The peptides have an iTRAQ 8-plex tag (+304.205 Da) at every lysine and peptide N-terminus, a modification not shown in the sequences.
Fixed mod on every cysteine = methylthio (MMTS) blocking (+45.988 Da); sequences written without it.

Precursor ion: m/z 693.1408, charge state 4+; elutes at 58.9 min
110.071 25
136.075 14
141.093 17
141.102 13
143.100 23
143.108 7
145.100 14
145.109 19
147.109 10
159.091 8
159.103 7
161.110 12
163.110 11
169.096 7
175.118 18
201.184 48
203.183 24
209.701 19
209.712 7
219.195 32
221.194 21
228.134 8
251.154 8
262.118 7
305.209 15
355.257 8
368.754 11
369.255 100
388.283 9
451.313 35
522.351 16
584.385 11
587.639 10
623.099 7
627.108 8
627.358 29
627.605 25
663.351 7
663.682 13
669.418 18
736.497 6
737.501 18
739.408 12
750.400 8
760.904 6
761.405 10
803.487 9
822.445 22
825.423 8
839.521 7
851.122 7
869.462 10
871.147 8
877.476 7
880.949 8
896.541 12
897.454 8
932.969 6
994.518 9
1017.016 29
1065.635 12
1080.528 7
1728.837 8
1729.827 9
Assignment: KPAAGSEGGGGFNLGGLFAK with a sodium ion in place of a proton (+21.982 Da) (unlocalised)
Confidence: 90%
Precursor neutral mass: 2768.534 Da
Peak identities:
228.134: int. LGG
262.118: int. GGF
305.209: intact tag
369.255: b1^2+
451.313: y1
522.351: y2
627.358: b7-18^2+
669.418: y3
737.501: b1
750.400: b11^2+
825.423: y14^2+
839.521: y5
880.949: b13^2+
896.541: y6
897.454: y16^2+
932.969: y17^2+
994.518: b16^2+
1017.016: y19^2+

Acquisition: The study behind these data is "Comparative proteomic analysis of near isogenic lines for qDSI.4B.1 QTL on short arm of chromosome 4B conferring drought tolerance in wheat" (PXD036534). The analysed material came from Triticum aestivum. Sample conditions: strain: near-isogenic line pair qDSI.4B.1-8; material: flag leaf; time: 7 days after anthesis; fraction: 8. Digestion enzyme: trypsin. The mass spectrometer used for acquisition was Q Exactive HF.